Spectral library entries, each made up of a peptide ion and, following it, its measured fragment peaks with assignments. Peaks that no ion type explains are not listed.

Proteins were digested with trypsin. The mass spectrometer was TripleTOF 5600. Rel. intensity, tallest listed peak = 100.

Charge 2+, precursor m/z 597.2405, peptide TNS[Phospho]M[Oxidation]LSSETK
129.1027 4 (y1-H2O)
130.0882 4 (y1-NH3)
147.1121 8 (y1)
188.0997 4 (a2)
199.0682 5 (b2-NH3)
216.0953 11 (b2)
230.1481 6 (y2-H2O)
248.1581 23 (y2)
285.1192 7 (b3-H3PO4)
359.1924 9 (y3-H2O)
377.1992 8 (y3)
464.2339 16 (y4)
533.2485 10 (y5-H2O)
545.2324 9 (b5-H3PO4)
551.2599 40 (y5)
565.2398 7 (p-CH4SO^2+)
588.7314 3 (p-NH3^2+)
632.2659 4 (b6-H3PO4)
646.3364 4 (y6-H2O)
664.3495 17 (y6)
719.3093 4 (b7-H3PO4)
747.3820 9 (y7-CH4SO)
811.3971 9 (y7)
848.3494 4 (b8-H3PO4)
880.4050 14 (y8-H3PO4)
946.3289 2 (b8)
978.3910 12 (y8)
994.4493 10 (y9-H3PO4)
1193.4751 100 (p)
Certainty: 99%